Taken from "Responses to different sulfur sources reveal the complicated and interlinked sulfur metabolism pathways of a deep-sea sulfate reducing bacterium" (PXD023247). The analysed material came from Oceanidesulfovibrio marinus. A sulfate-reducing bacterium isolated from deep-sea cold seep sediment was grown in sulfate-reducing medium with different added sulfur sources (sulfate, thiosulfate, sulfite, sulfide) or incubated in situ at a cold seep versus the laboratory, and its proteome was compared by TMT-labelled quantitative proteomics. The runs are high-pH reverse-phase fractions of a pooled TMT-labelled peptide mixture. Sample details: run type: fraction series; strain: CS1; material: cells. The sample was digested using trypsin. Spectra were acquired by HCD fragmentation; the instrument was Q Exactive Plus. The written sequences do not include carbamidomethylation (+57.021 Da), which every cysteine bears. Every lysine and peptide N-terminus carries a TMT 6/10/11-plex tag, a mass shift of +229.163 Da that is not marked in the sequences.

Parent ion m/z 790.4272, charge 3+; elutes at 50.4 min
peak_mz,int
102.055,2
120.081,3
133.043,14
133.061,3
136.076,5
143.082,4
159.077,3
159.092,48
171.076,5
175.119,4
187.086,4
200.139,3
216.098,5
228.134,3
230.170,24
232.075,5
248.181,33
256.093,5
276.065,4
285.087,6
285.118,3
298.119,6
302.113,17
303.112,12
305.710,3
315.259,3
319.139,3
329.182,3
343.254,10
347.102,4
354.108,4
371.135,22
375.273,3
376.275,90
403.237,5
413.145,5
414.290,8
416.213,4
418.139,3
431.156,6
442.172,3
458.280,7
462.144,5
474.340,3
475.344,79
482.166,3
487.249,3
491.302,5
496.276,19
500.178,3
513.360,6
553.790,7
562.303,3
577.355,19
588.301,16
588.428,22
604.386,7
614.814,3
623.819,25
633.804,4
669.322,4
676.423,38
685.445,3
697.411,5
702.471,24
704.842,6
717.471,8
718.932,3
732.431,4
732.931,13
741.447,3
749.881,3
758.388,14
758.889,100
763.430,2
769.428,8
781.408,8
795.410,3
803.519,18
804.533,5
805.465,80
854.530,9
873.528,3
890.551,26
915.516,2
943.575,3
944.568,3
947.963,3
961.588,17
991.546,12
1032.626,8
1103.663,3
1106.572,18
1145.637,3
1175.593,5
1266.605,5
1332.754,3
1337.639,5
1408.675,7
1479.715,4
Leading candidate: LAYVEWDCAAASTNLVK
Reliability: very strong, 99%
Calculated monoisotopic mass: 2368.2503 Da; Error: +4.0 ppm; Neutral mass: 2368.260 Da; Residues whose order the peaks leave open: none
Peaks accounted for: 102.06 = E immonium; 133.04 = C(cam) immonium; 136.08 = Y immonium; 143.08 = int. AA; 159.08 = int. AS; 159.09 = W immonium; 200.14 = int. NL-CO; 216.10 = int. TN; 228.13 = int. NL; 230.17 = tag ion; 232.08 = int. CA; 276.07 = int. DC; 302.11 = int. WD; 303.11 = int. CAA; 315.26 = a1; 329.18 = int. TNL; 343.25 = b1; 347.10 = int. DCA; 376.28 = y1; 413.15 = int. EWD-H2O; 414.29 = b2; 416.21 = int. STNL; 418.14 = int. DCAA; 431.16 = int. EWD; 462.14 = int. WDC; 475.34 = y2; 577.36 = b3; 588.43 = y3; 676.42 = b4; 685.45 = y4-NH3; 702.47 = y4; 803.52 = y5; 805.47 = b5; 873.53 = y6-NH3; 890.55 = y6; 943.58 = y7-H2O; 944.57 = y7-NH3; 961.59 = y7; 991.55 = b6; 1032.63 = y8; 1103.66 = y9; 1106.57 = b7; 1266.61 = b8; 1337.64 = b9; 1408.68 = b10; 1479.72 = b11